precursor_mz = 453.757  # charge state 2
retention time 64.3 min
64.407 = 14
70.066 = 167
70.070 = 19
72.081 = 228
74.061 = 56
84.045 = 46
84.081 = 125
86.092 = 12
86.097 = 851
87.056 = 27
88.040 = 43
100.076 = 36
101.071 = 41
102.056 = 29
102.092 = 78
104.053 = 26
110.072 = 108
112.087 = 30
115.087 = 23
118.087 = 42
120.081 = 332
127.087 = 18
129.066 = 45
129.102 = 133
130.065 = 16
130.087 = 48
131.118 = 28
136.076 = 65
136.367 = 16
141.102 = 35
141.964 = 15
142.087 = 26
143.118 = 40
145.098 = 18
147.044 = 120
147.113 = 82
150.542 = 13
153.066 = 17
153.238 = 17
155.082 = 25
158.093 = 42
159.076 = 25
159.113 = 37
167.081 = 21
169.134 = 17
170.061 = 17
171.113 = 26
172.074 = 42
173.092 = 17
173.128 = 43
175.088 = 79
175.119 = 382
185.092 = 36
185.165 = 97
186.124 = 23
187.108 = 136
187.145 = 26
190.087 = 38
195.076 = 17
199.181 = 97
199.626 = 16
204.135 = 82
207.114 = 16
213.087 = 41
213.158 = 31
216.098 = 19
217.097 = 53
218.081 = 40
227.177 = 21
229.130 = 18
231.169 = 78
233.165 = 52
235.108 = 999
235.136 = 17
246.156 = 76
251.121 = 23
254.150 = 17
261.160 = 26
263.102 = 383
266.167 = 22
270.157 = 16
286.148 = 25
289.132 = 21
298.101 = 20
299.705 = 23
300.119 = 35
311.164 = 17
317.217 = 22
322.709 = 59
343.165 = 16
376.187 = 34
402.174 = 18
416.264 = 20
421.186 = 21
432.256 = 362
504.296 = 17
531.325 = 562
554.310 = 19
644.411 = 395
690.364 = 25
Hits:
  DFLVK(+58.01)AR, medium
Neutral mass: 905.499 Da
Peaks accounted for: 175.119 y1, 246.156 y2, 432.256 y3, 531.325 y4, 266.167 y4++, 644.411 y5, 322.709 y5++, 263.102 b2, 376.187 b3, 158.093 y1-NH3, 229.130 y2-NH3, 88.040 a1, 235.108 a2, 185.165 int LV-CO, 213.158 int LV, 233.165 int FL-CO, 261.160 int FL, 72.081 V immonium, 86.097 L/I immonium, 112.087 R-NH3 immonium, 120.081 F immonium

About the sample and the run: The study's record names Caenorhabditis elegans and Homo sapiens. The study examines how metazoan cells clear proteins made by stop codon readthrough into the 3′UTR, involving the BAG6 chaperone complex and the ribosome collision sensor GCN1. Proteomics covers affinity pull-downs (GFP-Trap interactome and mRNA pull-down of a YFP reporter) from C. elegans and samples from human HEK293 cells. Digestion: trypsin. Acquired on Q Exactive HF with HCD.